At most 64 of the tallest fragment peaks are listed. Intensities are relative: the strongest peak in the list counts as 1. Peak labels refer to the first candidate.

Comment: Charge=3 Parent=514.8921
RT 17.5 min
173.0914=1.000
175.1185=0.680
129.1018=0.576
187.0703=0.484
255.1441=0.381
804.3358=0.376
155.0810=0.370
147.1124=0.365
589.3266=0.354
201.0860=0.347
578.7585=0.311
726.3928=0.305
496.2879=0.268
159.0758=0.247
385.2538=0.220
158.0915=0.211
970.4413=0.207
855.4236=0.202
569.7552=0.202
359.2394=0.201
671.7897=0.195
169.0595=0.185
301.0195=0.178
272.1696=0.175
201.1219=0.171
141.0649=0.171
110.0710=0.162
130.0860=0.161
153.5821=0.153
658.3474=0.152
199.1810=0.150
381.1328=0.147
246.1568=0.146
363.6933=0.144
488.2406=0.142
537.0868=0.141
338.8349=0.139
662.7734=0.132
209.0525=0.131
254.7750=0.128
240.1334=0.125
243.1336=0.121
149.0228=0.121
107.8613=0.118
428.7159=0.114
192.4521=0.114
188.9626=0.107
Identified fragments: 175.1185 y1; 246.1568 y2; 359.2394 y3; 589.3266 y5; 726.3928 y6; 363.6933 y6^2; 855.4236 y7; 970.4413 y8; 578.7585 y10^2; 671.7897 y12^2; 201.0860 b2; 158.0915 y1-NH3; 569.7552 y10-H2O^2; 173.0914 a2; 159.0758 internal EG-CO; 169.0595 internal EG-H2O; 187.0703 internal EG; 243.1336 internal EL; 110.0710 immonium H
ID: AEGEGEDEHTELAR
Estimated probability: 0.99
Formula: C61H95N19O28
Error: -3.2 ppm
Intensity explained: 51%
Bond coverage: 9 of 13
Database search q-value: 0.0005
Protein: Type 2 DNA topoisomerase 6 subunit B (top6B, A0A0K2GCK6)
Protein positions: 422-435
Order not shown by the fragments: A1-E2, G3-E4, G5-E6, T10-E11

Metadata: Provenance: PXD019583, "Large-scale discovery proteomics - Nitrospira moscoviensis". Derived from Nitrospira moscoviensis. Sample details: run type: fraction series; strain: M-1; genome: NZ_CP011801.1; material: cells; medium: NOB mineral salts medium with nitrite; setting: membrane bioreactor, steady state; extract: soluble protein fraction, high pH reversed-phase fractionated; fraction: high pH fraction 1. Enzyme: trypsin. Instrument = Q Exactive.